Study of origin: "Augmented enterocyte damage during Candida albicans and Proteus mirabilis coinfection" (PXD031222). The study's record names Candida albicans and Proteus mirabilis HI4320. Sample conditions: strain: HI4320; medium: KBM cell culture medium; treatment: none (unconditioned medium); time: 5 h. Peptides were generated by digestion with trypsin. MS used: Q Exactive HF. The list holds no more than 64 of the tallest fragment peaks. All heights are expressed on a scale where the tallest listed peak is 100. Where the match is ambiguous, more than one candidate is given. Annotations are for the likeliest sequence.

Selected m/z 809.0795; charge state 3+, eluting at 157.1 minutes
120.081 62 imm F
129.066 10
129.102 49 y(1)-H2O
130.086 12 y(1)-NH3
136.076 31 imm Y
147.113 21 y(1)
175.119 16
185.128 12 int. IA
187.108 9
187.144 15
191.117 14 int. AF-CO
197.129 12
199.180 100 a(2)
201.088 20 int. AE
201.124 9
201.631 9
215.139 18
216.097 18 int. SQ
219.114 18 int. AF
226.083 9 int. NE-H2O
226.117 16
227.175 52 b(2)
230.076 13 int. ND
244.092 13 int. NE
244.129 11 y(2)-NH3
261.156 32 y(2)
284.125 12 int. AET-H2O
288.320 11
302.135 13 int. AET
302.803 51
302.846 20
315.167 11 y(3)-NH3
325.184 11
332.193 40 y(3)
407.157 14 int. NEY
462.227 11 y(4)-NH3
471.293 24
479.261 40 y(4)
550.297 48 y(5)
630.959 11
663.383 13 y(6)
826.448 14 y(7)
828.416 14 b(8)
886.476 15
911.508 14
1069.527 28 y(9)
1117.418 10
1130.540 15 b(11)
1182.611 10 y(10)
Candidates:
1) LIAETANDSSQLLNEYIAFANK (almost certain)
Modified residues: none | Theoretical neutral mass: 2424.2173 Da | Precursor mass error: -0.2 ppm | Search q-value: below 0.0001 | Protein: ECA polysaccharide chain length modulation protein (wzzE, B4F1V8) | Residues whose order the peaks leave open: A3-D8, S9-Q11, N14-E15